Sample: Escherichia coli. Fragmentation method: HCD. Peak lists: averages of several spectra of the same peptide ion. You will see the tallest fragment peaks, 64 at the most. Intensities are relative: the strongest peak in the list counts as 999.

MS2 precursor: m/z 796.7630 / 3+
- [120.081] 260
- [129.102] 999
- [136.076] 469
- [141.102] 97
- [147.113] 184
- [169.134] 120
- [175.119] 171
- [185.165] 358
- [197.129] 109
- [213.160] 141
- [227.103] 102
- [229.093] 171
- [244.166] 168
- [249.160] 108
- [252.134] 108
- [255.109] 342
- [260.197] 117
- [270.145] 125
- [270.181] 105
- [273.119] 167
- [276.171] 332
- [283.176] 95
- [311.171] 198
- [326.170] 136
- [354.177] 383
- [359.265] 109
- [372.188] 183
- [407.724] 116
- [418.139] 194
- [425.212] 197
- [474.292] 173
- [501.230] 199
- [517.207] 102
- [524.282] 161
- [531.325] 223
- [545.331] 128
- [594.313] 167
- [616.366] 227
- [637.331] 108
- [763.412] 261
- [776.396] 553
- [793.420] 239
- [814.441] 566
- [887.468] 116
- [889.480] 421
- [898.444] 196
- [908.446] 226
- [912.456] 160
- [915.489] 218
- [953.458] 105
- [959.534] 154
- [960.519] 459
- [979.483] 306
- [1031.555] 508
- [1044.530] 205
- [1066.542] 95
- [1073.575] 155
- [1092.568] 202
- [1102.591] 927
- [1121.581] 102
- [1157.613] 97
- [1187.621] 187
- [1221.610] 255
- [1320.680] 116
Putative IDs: {"FKPATFAPVNNVAAALC[Carbamidomethyl]AADVIK": "99%"}
Mods: carbamidomethylation on C17
Formula: C109H174N28O30S
Calculated mass: 2387.2671 Da
Peak labels:
129.10  y1-H2O
1102.59  y11
776.40  y7
1031.56  y10
960.52  y9
889.48  y8
276.17  b2
763.41  b7
120.08  immonium F
616.37  y6
311.17  internal PVN
425.21  internal PVNN
418.14  internal C[Carbamidomethyl]AAD
1187.62  b11
147.11  y1
474.29  y4
594.31  b11++
524.28  internal PVNNV
1073.58  b10
959.53  b9
545.33  y5
270.15  internal PAT
260.20  y2
359.27  y3
252.13  internal PAT-H2O
1121.58  b22++